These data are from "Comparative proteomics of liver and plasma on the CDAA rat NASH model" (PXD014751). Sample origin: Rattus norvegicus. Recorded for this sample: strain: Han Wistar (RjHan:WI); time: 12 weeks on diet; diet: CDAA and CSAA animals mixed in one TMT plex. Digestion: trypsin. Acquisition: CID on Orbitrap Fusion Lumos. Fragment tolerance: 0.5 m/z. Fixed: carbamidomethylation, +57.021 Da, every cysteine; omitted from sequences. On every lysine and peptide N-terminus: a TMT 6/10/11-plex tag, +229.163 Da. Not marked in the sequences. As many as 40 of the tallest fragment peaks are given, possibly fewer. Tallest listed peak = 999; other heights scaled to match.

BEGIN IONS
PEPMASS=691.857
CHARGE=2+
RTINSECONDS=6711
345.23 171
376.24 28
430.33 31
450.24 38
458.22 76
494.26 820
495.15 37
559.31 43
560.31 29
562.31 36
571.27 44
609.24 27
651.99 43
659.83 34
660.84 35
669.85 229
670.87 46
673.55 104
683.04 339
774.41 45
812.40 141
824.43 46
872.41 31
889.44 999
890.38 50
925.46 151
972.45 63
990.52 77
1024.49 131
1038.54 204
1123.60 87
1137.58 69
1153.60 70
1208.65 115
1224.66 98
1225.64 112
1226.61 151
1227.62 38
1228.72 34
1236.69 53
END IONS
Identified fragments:
494.26: y4
609.24: y5 +D
824.43: y7 +NT
925.46: y8 +T
1038.54: y9 +I
345.23: b1 +D
458.22: b2 +I
559.31: b3 +T
673.55: b4 +N
774.41: b5 +T
889.44: b6 +D
990.52: b7 +T
1137.58: b8 +F
1208.65: b9 +A
376.24: y3-NH3
872.41: b6-NH3
972.45: b7-H2O
430.33: a2
683.04: precursor-H2O^2
495.15: y4 M+1
890.38: b6 M+1
Plausible peptides:
#1 DITNTDTFAR (almost certain, 99%)
Modified residues: only the fixed ones; Molecular formula: C56[13C]4H96N15[15N]O21; Calculated mass: 1381.7040 Da; Intensity explained: 71%; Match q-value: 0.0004; Measured neutral mass: 1381.699 Da; Residues whose order the peaks leave open: none